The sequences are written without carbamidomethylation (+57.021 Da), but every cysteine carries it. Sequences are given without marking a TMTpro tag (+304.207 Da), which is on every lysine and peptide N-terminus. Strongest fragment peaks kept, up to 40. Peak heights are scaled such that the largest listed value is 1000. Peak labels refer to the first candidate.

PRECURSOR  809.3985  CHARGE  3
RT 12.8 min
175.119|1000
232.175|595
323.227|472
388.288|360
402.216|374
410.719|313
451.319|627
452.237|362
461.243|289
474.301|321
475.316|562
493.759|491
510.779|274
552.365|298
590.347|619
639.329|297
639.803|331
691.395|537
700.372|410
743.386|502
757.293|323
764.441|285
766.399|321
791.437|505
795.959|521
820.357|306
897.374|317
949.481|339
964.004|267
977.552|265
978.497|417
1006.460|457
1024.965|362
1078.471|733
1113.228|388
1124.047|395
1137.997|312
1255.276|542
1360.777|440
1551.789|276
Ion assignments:
  175.119 y_1
  820.357 y_6
  1006.460 y_7
  475.316 b_2
  590.347 b_3
  691.395 b_4
Plausible peptides:
1. GLDTETTVEVAWCELQDR - 90%
Mods: only the fixed ones | Chemical formula: C97[13C]7H165N25[15N]2O37S | Theoretical neutral mass: 2425.1756 Da | Mass error: -0.8 ppm | Share of listed intensity explained: 21%

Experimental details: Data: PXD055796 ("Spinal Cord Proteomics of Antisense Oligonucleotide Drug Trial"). The sample analysed here came from Homo sapiens. Sample conditions: run type: fraction series; material: spinal cord tissue; extract: high-pH reversed-phase peptide fraction; fraction: 49. Peptides were produced with trypsin as the protease. The instrument in this experiment was Orbitrap Astral; ions were fragmented by HCD.